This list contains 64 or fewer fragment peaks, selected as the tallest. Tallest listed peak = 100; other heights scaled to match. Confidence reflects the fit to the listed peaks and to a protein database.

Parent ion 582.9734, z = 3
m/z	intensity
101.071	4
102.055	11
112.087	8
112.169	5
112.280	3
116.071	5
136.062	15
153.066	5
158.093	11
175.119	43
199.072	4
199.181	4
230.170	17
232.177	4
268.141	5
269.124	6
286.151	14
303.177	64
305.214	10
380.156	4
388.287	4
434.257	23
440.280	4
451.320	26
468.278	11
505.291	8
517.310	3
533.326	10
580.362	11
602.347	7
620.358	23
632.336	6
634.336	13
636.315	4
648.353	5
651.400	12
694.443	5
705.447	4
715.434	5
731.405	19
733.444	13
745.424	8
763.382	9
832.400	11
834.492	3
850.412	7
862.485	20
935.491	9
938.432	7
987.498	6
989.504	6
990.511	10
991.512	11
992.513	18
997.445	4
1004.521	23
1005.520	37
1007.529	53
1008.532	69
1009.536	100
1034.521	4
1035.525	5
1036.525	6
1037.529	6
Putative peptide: [TMTpro]-EAEESM[Oxidation]VAEK[TMTpro]
Est. probability: 99%
Chemical formula: C61[13C]14H125N13[15N]4O27S; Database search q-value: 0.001; Precursor neutral mass: 1745.898 Da; Stretches of unproven order: none
Fragment annotation:
Imm-E: 102.055
tag ion: 305.214
b1: 434.257
y1: 451.320
b2: 505.291
y2: 580.362
b3: 634.336
y3: 651.400
y4-NH3: 733.444
b4: 763.382
b5-H2O: 832.400
b5: 850.412
b6: 997.445
Apparently also in the isolation window: [TMTpro]-EVSLEQR/2 at m/z 582.83, with y1 175.119, y2 303.177, b2 533.326, b3 620.358, y5 632.336, y6 731.405, b5 862.485

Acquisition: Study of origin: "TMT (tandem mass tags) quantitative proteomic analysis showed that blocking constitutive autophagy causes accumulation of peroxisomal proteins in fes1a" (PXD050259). Sample: Arabidopsis thaliana. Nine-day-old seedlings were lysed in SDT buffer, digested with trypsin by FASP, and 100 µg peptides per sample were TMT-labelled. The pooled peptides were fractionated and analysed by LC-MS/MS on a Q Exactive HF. Sample details: material: seedlings; medium: MS solid medium. Proteins were proteolysed with trypsin. MS instrument: Q Exactive HF | fragmentation: HCD.